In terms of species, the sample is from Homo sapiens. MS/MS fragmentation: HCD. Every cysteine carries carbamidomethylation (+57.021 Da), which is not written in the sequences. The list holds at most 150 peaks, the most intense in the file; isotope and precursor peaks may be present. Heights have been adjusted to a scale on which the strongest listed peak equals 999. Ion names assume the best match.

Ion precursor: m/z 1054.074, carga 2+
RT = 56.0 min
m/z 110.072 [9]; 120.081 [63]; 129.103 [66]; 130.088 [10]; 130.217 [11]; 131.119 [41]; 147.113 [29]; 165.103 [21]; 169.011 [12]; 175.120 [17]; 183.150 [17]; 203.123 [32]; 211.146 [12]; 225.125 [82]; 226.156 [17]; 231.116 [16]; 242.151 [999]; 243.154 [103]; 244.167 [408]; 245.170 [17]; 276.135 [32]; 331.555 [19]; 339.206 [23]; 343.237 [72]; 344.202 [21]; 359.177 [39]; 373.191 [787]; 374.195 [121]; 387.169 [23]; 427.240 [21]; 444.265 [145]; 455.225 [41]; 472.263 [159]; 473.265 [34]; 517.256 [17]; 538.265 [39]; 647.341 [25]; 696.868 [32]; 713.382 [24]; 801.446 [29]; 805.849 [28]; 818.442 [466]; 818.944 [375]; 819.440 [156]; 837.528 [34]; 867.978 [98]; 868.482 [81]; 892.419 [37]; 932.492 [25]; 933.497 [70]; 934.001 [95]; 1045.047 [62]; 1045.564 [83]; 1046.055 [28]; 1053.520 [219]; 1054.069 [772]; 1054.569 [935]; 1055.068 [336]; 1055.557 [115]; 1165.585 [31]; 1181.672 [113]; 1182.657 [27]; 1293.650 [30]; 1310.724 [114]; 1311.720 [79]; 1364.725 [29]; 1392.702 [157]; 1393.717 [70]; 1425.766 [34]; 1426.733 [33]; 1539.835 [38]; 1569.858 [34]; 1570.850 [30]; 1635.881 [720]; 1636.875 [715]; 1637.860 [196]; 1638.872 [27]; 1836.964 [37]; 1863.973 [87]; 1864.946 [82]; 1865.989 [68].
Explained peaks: y1 at 147.11, y2 at 244.17, y3 at 343.24, y7 at 837.53, y11 at 1181.67, y12 at 1310.72, y13(2+) at 713.38, y15 at 1635.88, y15(2+) at 818.44, y16(2+) at 867.98, y17 at 1865.99, y17(2+) at 933.50, b2 at 242.15, b3 at 373.19, b4 at 472.26, b17 at 1863.97, b17(2+) at 932.49, y1-H2O at 129.10, y1-NH3 at 130.09, y2-H2O at 226.16, y12-NH3(2+) at 647.34, b2-NH3 at 225.13, a4 at 444.27, precursor-NH3(2+) at 1045.56, precursor(2+) at 1054.07, internal-PL-CO at 183.15, internal-MV-CO at 203.12, internal-PL at 211.15, internal-MV at 231.12, internal-PLQ at 339.21, internal-QMV at 359.18, b2 M+1 at 243.15, y2 M+1 at 245.17, b3 M+1 at 374.20, b4 M+1 at 473.27, y15(2+) M+1 at 818.94, y15(2+) M+2 at 819.44, y16(2+) M+1 at 868.48, y17(2+) M+1 at 934.00, precursor(2+) M+1 at 1054.57, precursor(2+) M+2 at 1055.07, y12 M+1 at 1311.72, y15 M+1 at 1636.88
Ranking:
  LQMVPLDEGASERPLQVPK - 99%
Monoisotopic mass: 2106.1143 Da
Intensity explained: 83%
Cleavages seen: 10 of 18
Source protein: Inositol polyphosphate 5-phosphatase OCRL (OCRL, Q01968)
Protein positions: 718-736
Species: Homo sapiens
Precursor neutral mass: 2106.133 Da